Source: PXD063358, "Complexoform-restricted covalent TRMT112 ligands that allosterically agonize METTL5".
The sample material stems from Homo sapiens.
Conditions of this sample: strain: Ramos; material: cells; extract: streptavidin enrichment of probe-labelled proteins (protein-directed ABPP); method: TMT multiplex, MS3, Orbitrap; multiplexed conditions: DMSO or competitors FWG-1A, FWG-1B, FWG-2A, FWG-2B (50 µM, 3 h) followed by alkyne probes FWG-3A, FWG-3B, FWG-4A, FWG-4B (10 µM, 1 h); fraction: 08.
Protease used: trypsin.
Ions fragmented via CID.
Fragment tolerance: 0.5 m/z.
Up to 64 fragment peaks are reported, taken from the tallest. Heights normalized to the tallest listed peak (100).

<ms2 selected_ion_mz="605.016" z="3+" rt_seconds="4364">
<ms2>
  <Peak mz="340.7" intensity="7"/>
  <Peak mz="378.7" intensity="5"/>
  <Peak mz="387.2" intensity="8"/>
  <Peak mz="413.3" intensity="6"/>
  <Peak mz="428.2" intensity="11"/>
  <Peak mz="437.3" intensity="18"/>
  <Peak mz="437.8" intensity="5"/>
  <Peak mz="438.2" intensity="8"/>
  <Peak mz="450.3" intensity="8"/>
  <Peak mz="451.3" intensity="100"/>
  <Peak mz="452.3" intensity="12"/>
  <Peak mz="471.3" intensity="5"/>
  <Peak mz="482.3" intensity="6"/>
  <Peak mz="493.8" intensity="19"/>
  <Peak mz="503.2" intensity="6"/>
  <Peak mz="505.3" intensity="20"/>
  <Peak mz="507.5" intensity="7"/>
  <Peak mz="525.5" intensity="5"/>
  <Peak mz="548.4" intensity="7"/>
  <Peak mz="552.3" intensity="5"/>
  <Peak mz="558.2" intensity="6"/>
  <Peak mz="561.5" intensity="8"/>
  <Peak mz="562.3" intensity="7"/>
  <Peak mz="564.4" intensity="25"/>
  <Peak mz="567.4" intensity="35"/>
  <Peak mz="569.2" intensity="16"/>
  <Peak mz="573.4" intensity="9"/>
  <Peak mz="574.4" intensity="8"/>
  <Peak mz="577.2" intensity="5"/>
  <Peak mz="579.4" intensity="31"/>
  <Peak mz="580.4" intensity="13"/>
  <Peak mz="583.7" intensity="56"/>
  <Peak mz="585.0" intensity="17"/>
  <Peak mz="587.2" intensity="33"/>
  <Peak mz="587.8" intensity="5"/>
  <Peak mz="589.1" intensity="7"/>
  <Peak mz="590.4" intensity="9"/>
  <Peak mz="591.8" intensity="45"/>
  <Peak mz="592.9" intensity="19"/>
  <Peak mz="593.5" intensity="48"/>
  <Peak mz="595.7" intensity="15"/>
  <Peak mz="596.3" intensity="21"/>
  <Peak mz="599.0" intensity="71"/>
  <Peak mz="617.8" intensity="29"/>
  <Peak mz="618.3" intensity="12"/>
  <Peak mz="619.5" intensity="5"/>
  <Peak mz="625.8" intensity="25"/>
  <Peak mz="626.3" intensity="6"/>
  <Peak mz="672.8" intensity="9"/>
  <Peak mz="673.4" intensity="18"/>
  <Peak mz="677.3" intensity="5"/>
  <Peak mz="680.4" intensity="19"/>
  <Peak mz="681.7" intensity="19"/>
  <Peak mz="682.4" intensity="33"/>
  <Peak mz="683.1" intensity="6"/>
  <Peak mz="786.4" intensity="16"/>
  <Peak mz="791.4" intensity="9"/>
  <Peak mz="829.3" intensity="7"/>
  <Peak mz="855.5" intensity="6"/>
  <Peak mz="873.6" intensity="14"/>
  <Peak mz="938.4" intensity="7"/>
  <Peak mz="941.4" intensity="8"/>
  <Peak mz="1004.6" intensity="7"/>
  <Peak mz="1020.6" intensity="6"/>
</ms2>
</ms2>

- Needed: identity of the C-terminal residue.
  Lysine, i.e. K.

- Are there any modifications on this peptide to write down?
  Yes. Present: a TMTpro tag on the N-terminus and a TMTpro tag on K11.

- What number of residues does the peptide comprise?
  It has 11 residues.

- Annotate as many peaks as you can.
  451.3: y1
579.4: y2
680.4: y3
340.7: y3++
505.3: b2
673.4: b4
786.4: b5
873.6: b6
437.3: b6++
1004.6: b7
567.4: b8++
617.8: b9++
791.4: y4-H2O
855.5: b6-H2O
428.2: b6-H2O++
493.8: b7-H2O++
599.0: prec-H2O+++
452.3: y1 isotope
580.4: y2 isotope

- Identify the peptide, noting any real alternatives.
  1) [TMTpro]-SIPALSMETQK[TMTpro] (0.99)

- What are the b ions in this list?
  b2, b4, b5, b6, b7, b8 and b9.